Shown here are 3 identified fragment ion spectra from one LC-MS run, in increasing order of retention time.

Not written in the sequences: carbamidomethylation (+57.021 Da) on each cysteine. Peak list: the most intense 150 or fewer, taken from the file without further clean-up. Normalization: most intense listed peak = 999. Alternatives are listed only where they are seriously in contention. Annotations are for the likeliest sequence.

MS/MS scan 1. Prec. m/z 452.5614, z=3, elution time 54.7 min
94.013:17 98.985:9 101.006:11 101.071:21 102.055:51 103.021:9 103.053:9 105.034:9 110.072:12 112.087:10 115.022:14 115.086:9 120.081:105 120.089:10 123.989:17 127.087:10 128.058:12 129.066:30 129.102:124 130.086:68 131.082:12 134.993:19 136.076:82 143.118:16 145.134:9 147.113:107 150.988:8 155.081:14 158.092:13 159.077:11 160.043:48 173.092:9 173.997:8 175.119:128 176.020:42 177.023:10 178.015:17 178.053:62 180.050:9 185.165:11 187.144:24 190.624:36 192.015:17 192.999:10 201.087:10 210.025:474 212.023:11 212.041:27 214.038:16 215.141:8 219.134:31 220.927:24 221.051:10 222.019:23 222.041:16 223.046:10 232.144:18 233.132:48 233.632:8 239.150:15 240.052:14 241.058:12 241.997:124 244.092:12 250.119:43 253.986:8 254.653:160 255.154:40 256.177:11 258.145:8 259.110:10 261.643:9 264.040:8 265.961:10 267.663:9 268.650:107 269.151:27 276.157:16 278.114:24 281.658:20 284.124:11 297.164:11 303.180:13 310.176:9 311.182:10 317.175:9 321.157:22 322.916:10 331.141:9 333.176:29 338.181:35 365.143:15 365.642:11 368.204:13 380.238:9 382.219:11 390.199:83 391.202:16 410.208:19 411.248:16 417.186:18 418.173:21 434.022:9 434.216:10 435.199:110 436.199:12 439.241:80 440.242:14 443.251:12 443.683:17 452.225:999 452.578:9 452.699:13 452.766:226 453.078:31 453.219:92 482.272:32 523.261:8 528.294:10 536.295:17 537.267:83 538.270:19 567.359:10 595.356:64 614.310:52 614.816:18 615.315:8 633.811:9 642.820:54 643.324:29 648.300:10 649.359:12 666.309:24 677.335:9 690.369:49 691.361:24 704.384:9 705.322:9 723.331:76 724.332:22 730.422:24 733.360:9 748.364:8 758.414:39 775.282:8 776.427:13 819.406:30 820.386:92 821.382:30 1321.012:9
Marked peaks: 101.071 (a(2)+), 102.055 (E immonium), 112.087 (R-NH3 immonium), 120.081 (F immonium), 129.066 (b(2)+), 129.102 (y(1)-H2O+), 130.086 (y(1)-NH3+), 147.113 (y(1)+), 244.092 (internal-GGE), 258.145 (y(2)-H2O+), 268.650 (b(6)++), 269.151 (b(6)++ 13C), 276.157 (y(2)+), 284.124 (internal-PGE), 311.182 (internal-GPR), 317.175 (b(7)++), 333.176 (y(3)+), 368.204 (internal-GPRG), 382.219 (b(4)+), 390.199 (y(4)+), 391.202 (y(4)+ 13C), 410.208 (b(9)++), 411.248 (a(5)+), 439.241 (b(5)+), 440.242 (b(5)+ 13C), 536.295 (b(6)+), 537.267 (y(5)+), 538.270 (y(5)+ 13C), 614.310 (y(12)++), 614.816 (y(12)++ 13C), 615.315 (y(12)++ 13C2), 633.811 (y(13)-H2O++), 642.820 (y(13)++), 643.324 (y(13)++ 13C), 648.300 (y(6)-H2O+), 666.309 (y(6)+), 690.369 (b(8)+), 705.322 (y(7)-H2O+), 723.331 (y(7)+), 724.332 (y(7)+ 13C), 819.406 (b(9)+), 820.386 (y(8)+), 821.382 (y(8)+ 13C)
Top hit: AGPRGPPGEFGGEK
Match probability: 0.99

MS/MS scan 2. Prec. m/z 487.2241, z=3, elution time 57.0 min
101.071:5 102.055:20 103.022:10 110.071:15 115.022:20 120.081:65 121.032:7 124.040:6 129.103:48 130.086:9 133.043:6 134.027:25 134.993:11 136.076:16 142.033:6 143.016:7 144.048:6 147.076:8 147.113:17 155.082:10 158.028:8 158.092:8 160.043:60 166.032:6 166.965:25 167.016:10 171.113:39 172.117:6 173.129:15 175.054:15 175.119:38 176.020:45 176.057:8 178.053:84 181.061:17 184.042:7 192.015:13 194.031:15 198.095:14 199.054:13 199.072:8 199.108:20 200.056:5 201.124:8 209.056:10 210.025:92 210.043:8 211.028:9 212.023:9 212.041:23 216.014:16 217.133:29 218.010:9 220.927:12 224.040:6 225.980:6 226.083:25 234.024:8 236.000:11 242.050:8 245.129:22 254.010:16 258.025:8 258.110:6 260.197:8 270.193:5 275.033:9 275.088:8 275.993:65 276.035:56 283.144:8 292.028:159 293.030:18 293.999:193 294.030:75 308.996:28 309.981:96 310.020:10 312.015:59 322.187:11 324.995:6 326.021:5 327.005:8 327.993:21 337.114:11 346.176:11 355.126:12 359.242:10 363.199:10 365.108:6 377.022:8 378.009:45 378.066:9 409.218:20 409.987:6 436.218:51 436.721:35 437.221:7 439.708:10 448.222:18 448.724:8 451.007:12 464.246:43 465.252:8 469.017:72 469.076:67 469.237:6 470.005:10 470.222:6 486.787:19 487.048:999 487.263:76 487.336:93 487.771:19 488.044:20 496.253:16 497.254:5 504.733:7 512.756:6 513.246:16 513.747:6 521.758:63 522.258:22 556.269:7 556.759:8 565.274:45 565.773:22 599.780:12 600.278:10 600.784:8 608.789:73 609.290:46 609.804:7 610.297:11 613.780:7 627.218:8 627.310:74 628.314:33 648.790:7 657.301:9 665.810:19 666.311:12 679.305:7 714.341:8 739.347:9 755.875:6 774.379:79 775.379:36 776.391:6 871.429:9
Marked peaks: 102.055 (a(1)+), 120.081 (F immonium), 158.092 (y(1)-NH3+), 175.119 (y(1)+), 226.083 (b(2)-H2O+), 322.187 (y(2)+), 409.218 (y(3)+), 439.708 (y(7)-NH3++), 448.222 (y(7)++), 448.724 (y(7)++ 13C), 496.253 (y(4)+), 497.254 (y(4)+ 13C), 512.756 (y(8)-H2O++), 513.246 (y(8)-NH3++), 513.747 (y(8)-NH3++ 13C), 521.758 (y(8)++), 522.258 (y(8)++ 13C), 556.269 (y(9)-H2O++), 556.759 (y(9)-NH3++), 565.274 (y(9)++), 565.773 (y(9)++ 13C), 599.780 (y(10)-H2O++), 600.278 (y(10)-H2O++ 13C), 600.784 (y(10)-H2O++ 13C2), 608.789 (y(10)++), 609.290 (y(10)++ 13C), 657.301 (y(11)-NH3++), 665.810 (y(11)++), 666.311 (y(11)++ 13C)
Top hit: ENSSFRENSSFR
Match probability: 0.99

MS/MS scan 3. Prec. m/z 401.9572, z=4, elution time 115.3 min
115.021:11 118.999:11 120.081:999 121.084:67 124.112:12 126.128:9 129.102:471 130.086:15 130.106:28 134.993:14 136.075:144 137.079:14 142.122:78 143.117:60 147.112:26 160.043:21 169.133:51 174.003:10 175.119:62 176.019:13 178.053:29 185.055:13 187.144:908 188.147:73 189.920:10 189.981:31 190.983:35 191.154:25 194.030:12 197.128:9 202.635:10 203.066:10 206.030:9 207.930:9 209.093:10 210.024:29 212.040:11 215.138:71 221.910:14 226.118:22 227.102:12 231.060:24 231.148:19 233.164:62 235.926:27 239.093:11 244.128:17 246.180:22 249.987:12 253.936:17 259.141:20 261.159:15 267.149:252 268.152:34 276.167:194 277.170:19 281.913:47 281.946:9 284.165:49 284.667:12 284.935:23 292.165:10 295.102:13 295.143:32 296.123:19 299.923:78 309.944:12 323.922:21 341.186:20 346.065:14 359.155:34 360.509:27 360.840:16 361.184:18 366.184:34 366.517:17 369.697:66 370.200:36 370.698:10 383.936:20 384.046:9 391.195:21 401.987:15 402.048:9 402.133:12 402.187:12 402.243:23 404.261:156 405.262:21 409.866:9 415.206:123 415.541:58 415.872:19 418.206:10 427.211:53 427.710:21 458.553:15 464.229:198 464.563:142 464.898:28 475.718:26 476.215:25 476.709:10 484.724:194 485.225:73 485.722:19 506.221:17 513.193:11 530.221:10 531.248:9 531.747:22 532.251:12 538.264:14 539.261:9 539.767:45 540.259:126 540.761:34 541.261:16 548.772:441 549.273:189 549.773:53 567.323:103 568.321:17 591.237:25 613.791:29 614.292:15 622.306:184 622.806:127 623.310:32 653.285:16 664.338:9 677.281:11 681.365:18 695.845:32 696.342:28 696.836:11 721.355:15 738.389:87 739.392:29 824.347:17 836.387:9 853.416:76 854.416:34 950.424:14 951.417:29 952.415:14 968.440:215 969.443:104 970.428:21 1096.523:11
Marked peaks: 120.081 (F immonium), 121.084 (F immonium 13C), 136.075 (Y immonium), 137.079 (Y immonium 13C), 175.119 (y(1)+), 187.144 (a(2)+), 188.147 (a(2)+ 13C), 197.128 (b(2)-H2O+), 202.635 (y(3)++), 203.066 (internal-DD-CO), 215.138 (b(2)+), 231.060 (internal-DD), 233.164 (internal-IF-CO), 244.128 (internal-KD), 259.141 (y(2)-NH3+), 261.159 (internal-IF), 267.149 (internal-FF-CO), 268.152 (internal-FF-CO 13C), 276.167 (y(2)+), 277.170 (y(2)+ 13C), 284.165 (y(4)++), 284.667 (y(4)++ 13C), 292.165 (internal-YK), 295.143 (internal-FF), 341.186 (y(5)++), 359.155 (internal-KDD), 361.184 (y(6)-NH3++), 366.184 (y(9)+++), 366.517 (y(9)+++ 13C), 369.697 (y(6)++), 370.200 (y(6)++ 13C), 370.698 (y(6)++ 13C2), 391.195 (internal-FKD), 404.261 (y(3)+), 405.262 (y(3)+ 13C), 415.206 (y(10)+++), 415.541 (y(10)+++ 13C), 415.872 (y(10)+++ 13C2), 418.206 (y(7)-H2O++), 427.211 (y(7)++), 427.710 (y(7)++ 13C), 464.229 (y(11)+++), 464.563 (y(11)+++ 13C), 464.898 (y(11)+++ 13C2), 475.718 (y(8)-H2O++), 484.724 (y(8)++), 485.225 (y(8)++ 13C), 485.722 (y(8)++ 13C2), 506.221 (internal-FKDD), 538.264 (internal-FFKD), 539.767 (y(9)-H2O++), 540.259 (y(9)-NH3++), 540.761 (y(9)-NH3++ 13C), 541.261 (y(9)-NH3++ 13C2), 548.772 (y(9)++), 549.273 (y(9)++ 13C), 549.773 (y(9)++ 13C2), 567.323 (y(4)+), 613.791 (y(10)-NH3++), 614.292 (y(10)-NH3++ 13C), 622.306 (y(10)++), 622.806 (y(10)++ 13C), 623.310 (y(10)++ 13C2), 664.338 (y(5)-NH3+), 681.365 (y(5)+), 695.845 (y(11)++), 696.342 (y(11)++ 13C), 721.355 (y(6)-NH3+), 738.389 (y(6)+), 739.392 (y(6)+ 13C), 836.387 (y(7)-NH3+), 853.416 (y(7)+), 854.416 (y(7)+ 13C), 950.424 (y(8)-H2O+), 951.417 (y(8)-NH3+), 952.415 (y(8)-NH3+ 13C), 968.440 (y(8)+), 969.443 (y(8)+ 13C)
Top hit: TIFFKDDGNYKTR
Match probability: 0.99

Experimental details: Sample organism: Nicotiana benthamiana. The study examines protein partners of Arabidopsis nuclear RNase P and RNase Z, focusing on the tRNA methyltransferase TRM1A. Tagged Arabidopsis TRM1A (CFP-HA) was transiently expressed in Nicotiana benthamiana leaves, alone or together with FLAG-tagged nuclear RNase Z (TRZ3), and co-purifying proteins were identified by immunoprecipitation and mass spectrometry in triplicate. Recorded for this sample: material: leaves; extract: immunoprecipitation. Enzyme: trypsin. Mass spectrometer used: Q Exactive.